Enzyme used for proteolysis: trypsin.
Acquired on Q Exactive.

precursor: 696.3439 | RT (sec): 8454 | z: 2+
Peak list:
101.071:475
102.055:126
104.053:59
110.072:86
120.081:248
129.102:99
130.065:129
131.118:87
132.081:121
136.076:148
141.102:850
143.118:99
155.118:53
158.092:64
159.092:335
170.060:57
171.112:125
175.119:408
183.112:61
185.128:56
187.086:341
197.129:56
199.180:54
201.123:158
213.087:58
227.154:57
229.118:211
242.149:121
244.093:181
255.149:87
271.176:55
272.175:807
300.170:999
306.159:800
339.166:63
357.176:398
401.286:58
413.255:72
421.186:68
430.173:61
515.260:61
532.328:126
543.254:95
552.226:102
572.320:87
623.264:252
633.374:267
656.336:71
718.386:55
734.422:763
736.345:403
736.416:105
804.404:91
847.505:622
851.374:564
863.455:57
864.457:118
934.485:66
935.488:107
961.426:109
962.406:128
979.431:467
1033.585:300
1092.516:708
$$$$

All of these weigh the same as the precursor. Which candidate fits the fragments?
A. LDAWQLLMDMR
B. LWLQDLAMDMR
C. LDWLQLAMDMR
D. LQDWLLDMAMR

LWLQDLAMDMR, candidate B.

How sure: firm, 99%
Identified fragments: 101.071 (immonium Q), 104.053 (immonium M), 158.092 (y1-NH3), 159.092 (immonium W), 175.119 (y1), 185.128 (internal LA), 201.123 (internal DL-CO), 229.118 (internal DL), 242.149 (internal LQ), 244.093 (internal QD), 272.175 (a2), 300.170 (b2), 306.159 (y2), 357.176 (internal LQD), 413.255 (b3), 421.186 (y3), 543.254 (internal WLQD), 552.226 (y4), 623.264 (y5), 656.336 (b5), 736.345 (y6), 851.374 (y7), 961.426 (y8-H2O), 962.406 (y8-NH3), 979.431 (y8), 1092.516 (y9)